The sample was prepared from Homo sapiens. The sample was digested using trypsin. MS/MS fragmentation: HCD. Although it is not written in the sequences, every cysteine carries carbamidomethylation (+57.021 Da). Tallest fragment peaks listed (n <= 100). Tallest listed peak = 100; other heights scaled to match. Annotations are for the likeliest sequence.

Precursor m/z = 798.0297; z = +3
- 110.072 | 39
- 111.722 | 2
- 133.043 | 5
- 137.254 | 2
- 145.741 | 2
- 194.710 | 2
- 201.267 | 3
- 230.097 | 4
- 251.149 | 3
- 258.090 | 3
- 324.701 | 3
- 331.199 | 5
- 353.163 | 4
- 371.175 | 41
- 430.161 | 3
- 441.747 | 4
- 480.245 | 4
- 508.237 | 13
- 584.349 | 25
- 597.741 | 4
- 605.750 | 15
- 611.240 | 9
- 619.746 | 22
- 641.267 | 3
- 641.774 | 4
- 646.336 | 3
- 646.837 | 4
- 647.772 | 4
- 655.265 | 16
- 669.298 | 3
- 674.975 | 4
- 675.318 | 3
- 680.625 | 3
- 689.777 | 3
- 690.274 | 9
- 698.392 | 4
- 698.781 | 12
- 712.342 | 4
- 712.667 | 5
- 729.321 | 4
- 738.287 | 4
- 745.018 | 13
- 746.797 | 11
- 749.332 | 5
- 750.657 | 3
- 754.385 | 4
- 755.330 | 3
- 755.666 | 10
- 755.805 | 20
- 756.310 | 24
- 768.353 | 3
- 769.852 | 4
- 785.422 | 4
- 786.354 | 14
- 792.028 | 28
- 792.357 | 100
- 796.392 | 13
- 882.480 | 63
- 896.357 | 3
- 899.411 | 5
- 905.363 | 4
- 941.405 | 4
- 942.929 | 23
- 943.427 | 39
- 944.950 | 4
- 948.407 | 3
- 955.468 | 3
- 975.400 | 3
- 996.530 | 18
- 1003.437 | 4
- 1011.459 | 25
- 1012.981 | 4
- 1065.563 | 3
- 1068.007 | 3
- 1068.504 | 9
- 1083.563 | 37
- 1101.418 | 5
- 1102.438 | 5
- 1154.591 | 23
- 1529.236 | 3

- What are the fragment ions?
  331.199 y3+ +PSK, 584.349 y5+ +PR, 698.392 y6+ +N, 785.422 y7+ +S, 882.480 y8+ +P, 441.747 y8++, 996.530 y9+ +N, 1083.563 y10+ +S, 1154.591 y11+ +A, 646.336 y12++ +H, 769.852 y14++ +SC, 899.411 y16++ +CV, 942.929 y17++ +S, 1011.459 y18++ +H, 1068.007 y19++ +L, 258.090 b2+ +CP, 371.175 b3+ +L, 508.237 b4+ +H, 941.405 b8+, 1101.418 b9+ +C, 619.746 b10++ +H, 655.265 b11++ +A, 698.781 b12++ +S, 755.805 b13++ +N, 1065.563 y10-H2O+, 353.163 b3-H2O+, 689.777 b12-H2O++, 746.797 b13-H2O++, 896.357 b16-NH3++, 133.043 a1+, 230.097 a2+, 792.028 precursor-H2O+++, 792.357 precursor-NH3+++, 251.149 internal LH, 110.072 H immonium, 646.837 y12++ 13C, 756.310 b13++ 13C, 943.427 y17++ 13C

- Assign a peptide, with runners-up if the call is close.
  CPLHSCVSCHASNPSNPRPSK (firm, 99%)

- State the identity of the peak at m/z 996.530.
  At m/z 996.530 the ion is y9+, which denotes the last 9 residues (NPSNPRPSK), charge 1+.

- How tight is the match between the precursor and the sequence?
  The computed m/z is 798.0283; the error is therefore +1.8 ppm.

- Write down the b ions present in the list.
  b2, b3, b4, b8, b9, b10, b11, b12 and b13.

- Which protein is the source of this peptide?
  Histone-lysine N-methyltransferase NSD2 (NSD2, O96028), residues 759 to 779.